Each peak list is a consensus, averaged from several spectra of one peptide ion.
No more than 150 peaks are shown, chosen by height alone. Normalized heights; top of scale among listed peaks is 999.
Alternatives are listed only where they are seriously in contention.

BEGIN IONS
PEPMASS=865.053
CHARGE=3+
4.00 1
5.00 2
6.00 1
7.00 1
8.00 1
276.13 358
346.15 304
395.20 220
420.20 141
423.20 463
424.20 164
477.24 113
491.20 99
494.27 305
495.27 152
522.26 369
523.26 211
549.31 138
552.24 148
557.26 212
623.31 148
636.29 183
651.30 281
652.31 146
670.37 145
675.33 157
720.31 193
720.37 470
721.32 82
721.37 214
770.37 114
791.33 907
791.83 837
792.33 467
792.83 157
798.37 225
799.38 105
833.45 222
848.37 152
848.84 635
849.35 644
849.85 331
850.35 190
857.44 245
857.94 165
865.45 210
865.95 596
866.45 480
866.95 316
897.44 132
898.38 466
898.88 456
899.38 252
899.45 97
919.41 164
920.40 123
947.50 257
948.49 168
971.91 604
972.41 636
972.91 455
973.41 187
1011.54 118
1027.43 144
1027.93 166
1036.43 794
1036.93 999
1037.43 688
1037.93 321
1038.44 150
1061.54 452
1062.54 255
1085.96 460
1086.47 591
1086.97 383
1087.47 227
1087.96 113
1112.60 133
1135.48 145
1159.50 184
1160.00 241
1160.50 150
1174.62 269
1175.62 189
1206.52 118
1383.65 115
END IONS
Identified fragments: 420.20 y3; 557.26 y4; 720.31 y5; 848.37 y6; 919.41 y7; 1135.48 y9; 1206.52 y10; 791.33 y13++; 848.84 y14++; 898.38 y15++; 971.91 y16++; 1036.43 y17++; 1085.96 y18++; 1159.50 y19++; 276.13 b3; 423.20 b4; 522.26 b5; 651.30 b6; 798.37 b7; 897.44 b8; 1027.43 y17-H2O++; 395.20 a4; 494.27 a5; 623.31 a6; 770.37 a7; 491.20 int EFVD; 424.20 b4 isotope; 495.27 a5 isotope; 523.26 b5 isotope; 652.31 b6 isotope; 721.32 y5 isotope; 791.83 y13++ isotope; 792.33 y13++ 2nd isotope; 792.83 y13++ 3rd isotope; 799.38 b7 isotope; 849.35 y14++ isotope; 849.85 y14++ 2nd isotope; 850.35 y14++ 3rd isotope; 898.88 y15++ isotope; 899.38 y15++ 2nd isotope; 920.40 y7 isotope; 972.41 y16++ isotope; 972.91 y16++ 2nd isotope; 973.41 y16++ 3rd isotope; 1027.93 y17-H2O++ isotope; 1036.93 y17++ isotope; 1037.43 y17++ 2nd isotope; 1037.93 y17++ 3rd isotope; 1086.47 y18++ isotope; 1086.97 y18++ 2nd isotope; 1087.47 y18++ 3rd isotope; 1160.00 y19++ isotope; 1160.50 y19++ 2nd isotope
Candidate sequences:
1) GFAFVEFVDPYDASEAQYHMNR (very high, 99%)
Mods: none
Molecular formula: C118H161N29O36S
Theoretical neutral mass: 2592.1380 Da
Bonds covered: 14 of 21

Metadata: The sample originates from Zea mays. Tandem mass spectra were obtained by CID.